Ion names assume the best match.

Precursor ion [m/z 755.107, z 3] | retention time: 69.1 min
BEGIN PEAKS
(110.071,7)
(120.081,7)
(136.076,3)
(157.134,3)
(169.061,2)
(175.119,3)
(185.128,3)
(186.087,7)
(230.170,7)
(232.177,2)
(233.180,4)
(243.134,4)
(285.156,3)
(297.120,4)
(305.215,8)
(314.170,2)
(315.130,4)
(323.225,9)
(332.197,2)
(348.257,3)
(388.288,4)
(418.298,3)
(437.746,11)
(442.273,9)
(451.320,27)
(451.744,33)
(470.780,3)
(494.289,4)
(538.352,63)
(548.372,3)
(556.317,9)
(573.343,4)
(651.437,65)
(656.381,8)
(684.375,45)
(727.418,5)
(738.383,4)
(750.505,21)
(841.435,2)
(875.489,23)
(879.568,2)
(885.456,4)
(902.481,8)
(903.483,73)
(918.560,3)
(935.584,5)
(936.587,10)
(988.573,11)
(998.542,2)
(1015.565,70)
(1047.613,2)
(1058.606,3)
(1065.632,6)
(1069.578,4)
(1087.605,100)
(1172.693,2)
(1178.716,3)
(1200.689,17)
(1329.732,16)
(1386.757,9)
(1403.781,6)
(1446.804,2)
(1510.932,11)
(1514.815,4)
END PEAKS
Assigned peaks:
* 110.071 = H immonium
* 120.081 = F immonium
* 157.134 = int. LA-CO
* 185.128 = int. LA
* 186.087 = int. GQ
* 243.134 = int. LE
* 285.156 = int. GQV
* 297.120 = int. EGQ-H2O
* 305.215 = whole tag
* 314.170 = int. ALE
* 315.130 = int. EGQ
* 332.197 = int. AFL
* 442.273 = b1+
* 451.320 = y1+
* 451.744 = b5++
* 538.352 = y2+
* 556.317 = b2+
* 651.437 = y3+
* 656.381 = a3+
* 684.375 = b3+
* 738.383 = b4-NH3+
* 750.505 = y4+
* 885.456 = b5-NH3+
* 902.481 = b5+
* 918.560 = y6-NH3+
* 935.584 = y6+
* 998.542 = b6-NH3+
* 1015.565 = b6+
* 1069.578 = b7-NH3+
Candidates:
1. (tmtpro)-HNQAFLALEGQVISK(tmtpro) | 99%
Modifications: a TMTpro tag on the N-terminus and a TMTpro tag on K15 | Elemental formula: C90[13C]14H169N23[15N]4O28 | Monoisotopic mass: 2262.2981 Da | Share of listed intensity explained: 54% | Backbone bonds with an ion: 10 of 14 | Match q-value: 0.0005 | Protein: Teneurin-2 (Tenm2, Q9R1K2) | Location: 2533-2547 | Order taken from the database: A4-F5, A7-E9, G10-Q11

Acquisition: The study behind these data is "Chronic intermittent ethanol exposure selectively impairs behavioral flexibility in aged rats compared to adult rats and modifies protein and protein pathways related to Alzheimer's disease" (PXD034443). The sample material stems from Rattus norvegicus. Recorded for this sample: material: hippocampus; time: aged (70 weeks old at start); tmt mix: ethanol gavage and water gavage rats; fraction: 8. Enzymatic digestion was performed using trypsin. Measured on Q Exactive HF.